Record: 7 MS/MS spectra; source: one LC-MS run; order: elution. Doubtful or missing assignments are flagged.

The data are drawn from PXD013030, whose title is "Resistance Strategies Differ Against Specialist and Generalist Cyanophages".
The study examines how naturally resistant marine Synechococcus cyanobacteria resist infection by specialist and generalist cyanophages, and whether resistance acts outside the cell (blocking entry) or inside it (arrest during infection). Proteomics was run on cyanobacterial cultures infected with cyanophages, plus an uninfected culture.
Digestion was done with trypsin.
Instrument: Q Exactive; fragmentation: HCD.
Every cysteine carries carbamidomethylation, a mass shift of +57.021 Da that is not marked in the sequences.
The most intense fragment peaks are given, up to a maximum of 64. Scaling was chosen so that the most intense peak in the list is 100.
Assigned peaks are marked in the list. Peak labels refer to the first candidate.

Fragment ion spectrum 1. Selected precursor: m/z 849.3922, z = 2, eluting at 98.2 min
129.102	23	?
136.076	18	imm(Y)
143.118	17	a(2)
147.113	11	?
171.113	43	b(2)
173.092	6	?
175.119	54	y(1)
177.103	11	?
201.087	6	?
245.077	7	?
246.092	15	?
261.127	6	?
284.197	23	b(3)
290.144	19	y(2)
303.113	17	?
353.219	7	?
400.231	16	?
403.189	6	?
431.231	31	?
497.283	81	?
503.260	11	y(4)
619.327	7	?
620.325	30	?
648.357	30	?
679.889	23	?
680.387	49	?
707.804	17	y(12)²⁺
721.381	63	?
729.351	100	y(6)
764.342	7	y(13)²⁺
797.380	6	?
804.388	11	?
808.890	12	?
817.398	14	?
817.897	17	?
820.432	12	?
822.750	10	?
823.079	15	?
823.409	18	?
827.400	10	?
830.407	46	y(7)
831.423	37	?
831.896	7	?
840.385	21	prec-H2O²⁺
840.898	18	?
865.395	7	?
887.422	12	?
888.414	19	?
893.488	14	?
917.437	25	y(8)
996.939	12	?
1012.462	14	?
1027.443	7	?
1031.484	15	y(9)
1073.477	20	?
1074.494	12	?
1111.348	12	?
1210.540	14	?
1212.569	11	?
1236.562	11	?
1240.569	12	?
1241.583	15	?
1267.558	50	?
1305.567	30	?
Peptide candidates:
  IGLM(diox)GYNSTPENVDR (90%)
PTMs: dioxidation on M4
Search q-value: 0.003
Residues the ladder does not order: I1-G2, M4-Y6, P10-E11, N12-V13

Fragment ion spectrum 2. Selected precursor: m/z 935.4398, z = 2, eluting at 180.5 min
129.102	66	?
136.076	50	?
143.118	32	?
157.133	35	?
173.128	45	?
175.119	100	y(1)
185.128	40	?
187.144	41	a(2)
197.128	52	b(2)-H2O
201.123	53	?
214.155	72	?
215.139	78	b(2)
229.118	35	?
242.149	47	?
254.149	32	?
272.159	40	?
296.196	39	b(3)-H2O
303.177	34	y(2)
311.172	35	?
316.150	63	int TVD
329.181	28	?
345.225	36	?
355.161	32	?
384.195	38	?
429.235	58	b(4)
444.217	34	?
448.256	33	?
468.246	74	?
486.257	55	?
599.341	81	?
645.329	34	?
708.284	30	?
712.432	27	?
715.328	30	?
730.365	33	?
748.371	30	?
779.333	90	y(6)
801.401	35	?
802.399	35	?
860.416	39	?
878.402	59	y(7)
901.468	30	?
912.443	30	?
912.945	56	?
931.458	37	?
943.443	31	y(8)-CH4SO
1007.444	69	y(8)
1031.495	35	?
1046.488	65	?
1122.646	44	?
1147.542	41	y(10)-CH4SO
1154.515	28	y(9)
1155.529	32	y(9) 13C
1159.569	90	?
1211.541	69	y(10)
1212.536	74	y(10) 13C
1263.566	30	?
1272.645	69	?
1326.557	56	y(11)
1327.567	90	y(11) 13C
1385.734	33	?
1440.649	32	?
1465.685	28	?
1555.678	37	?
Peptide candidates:
  ITVDLDGFEVAM(ox)EEQR selected as M+2 (99%)
PTMs: oxidation on M12
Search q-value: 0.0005
Residues the ladder does not order: I1-T2, V3-D4, A11-E14

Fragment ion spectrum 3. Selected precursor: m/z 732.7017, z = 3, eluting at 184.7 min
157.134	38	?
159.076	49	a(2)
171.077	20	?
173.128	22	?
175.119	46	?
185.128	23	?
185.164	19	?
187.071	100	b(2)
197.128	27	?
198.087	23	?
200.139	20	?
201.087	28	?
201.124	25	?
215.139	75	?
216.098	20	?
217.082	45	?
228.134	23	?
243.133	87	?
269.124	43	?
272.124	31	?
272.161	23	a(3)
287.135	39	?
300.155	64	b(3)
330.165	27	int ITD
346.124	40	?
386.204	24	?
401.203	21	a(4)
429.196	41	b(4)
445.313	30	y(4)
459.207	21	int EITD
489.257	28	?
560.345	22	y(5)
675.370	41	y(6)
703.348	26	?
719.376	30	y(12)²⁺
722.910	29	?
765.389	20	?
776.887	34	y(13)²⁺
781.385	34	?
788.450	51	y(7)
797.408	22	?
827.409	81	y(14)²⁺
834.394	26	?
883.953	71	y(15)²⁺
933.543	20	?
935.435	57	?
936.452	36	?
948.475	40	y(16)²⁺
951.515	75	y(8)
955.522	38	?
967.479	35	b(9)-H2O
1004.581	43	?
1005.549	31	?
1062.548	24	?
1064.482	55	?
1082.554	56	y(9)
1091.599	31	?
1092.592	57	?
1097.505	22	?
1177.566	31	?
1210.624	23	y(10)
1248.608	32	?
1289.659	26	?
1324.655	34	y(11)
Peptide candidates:
  GELEITDLNQMYLDDGKLK selected as M+1 (99%)
PTMs: none
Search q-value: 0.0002
Residues the ladder does not order: G1-E2, G16-K19

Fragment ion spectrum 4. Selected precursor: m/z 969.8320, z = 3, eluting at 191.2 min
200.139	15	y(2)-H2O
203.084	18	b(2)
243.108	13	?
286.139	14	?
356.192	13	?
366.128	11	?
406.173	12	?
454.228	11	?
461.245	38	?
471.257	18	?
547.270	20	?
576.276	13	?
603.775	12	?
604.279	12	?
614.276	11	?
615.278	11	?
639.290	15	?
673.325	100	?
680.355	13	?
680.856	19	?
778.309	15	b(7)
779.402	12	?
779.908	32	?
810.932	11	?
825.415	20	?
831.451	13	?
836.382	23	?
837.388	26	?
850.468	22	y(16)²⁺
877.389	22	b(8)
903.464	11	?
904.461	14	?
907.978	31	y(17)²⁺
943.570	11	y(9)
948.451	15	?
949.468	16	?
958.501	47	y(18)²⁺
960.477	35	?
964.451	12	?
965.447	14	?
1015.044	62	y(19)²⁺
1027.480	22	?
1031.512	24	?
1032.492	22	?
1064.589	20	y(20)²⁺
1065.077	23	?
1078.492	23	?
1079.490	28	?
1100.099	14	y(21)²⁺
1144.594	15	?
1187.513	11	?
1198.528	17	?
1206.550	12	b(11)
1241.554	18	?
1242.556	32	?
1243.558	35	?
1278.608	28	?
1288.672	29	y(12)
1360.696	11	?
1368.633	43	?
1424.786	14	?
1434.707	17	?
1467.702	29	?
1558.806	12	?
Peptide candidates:
  AMLEDM(ox)AVLTN(deam)GQLITEDAGLKLENAK selected as M+2 (65%)

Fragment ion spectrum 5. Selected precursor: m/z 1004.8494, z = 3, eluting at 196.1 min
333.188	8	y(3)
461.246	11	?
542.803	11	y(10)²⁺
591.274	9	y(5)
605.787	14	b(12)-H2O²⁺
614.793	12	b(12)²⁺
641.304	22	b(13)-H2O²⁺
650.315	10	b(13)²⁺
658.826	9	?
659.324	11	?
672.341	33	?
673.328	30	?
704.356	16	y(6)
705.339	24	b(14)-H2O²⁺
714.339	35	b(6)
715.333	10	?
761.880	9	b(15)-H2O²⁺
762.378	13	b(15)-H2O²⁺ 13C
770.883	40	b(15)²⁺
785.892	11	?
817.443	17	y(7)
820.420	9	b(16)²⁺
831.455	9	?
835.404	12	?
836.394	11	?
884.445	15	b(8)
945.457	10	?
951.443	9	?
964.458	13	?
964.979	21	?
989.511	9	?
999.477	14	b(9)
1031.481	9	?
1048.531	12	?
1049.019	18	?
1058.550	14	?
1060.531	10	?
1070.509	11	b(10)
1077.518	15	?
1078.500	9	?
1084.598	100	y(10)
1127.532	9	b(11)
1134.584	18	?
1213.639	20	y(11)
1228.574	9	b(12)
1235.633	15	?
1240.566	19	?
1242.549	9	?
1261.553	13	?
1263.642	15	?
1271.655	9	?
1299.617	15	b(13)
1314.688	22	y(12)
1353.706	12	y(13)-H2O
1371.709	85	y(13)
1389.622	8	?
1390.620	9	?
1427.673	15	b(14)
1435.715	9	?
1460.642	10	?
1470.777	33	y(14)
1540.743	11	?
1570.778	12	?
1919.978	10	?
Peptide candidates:
  TTERPEAVDAGTAQLVGTEPAVILEEASR selected as M+2 (99%)
PTMs: none
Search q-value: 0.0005
Residues the ladder does not order: T1-E6, A7-V8, P20-V22, A27-R29

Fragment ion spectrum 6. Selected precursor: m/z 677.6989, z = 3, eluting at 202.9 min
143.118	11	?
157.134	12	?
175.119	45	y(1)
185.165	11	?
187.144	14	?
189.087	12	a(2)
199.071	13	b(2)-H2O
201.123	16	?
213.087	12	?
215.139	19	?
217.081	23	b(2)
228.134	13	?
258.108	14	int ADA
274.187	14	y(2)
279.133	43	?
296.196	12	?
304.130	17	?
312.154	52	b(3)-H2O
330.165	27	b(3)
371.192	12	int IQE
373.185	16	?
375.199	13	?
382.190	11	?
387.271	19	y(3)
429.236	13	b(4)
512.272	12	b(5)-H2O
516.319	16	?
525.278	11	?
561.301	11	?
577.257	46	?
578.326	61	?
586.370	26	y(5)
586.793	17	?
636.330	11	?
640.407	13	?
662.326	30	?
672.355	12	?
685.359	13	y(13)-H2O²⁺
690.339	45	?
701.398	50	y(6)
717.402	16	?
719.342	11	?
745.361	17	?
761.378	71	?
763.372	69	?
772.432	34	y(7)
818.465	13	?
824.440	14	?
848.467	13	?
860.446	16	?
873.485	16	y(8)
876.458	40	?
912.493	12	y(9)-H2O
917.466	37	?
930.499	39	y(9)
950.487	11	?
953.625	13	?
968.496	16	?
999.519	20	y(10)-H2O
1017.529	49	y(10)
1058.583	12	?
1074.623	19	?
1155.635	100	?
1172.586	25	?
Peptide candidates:
  DTLVTIQELSGTADAQLVR selected as M+1 (99%)
PTMs: none
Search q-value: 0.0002
Residues the ladder does not order: D1-T2, T5-L9, A15-Q16

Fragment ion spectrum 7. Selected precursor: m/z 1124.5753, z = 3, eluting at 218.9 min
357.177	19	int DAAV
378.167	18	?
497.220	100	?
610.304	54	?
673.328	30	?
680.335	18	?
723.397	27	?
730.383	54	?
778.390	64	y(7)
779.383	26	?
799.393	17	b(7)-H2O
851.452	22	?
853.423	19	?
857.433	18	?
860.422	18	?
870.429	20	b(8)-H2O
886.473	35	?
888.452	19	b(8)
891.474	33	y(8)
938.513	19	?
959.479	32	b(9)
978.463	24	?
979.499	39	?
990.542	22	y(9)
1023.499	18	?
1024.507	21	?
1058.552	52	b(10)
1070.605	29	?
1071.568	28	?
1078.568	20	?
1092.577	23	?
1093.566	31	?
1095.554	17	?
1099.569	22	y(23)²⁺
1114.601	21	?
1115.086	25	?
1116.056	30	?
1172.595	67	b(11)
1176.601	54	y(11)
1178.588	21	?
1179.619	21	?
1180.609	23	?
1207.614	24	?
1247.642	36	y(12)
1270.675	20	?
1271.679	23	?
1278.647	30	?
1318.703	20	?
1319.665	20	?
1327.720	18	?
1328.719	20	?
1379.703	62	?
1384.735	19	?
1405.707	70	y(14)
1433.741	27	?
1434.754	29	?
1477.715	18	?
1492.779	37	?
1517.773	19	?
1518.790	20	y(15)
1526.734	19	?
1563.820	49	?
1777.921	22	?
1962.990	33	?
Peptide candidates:
  VPYIQTDAAVNPGNSGGPLISAAGEVIGM(ox)NTAIR selected as M+2 (90%)
PTMs: oxidation on M29
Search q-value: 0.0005
Residues the ladder does not order: V1-A8, P12-L19, S21-A22, G24-E25, G28-R34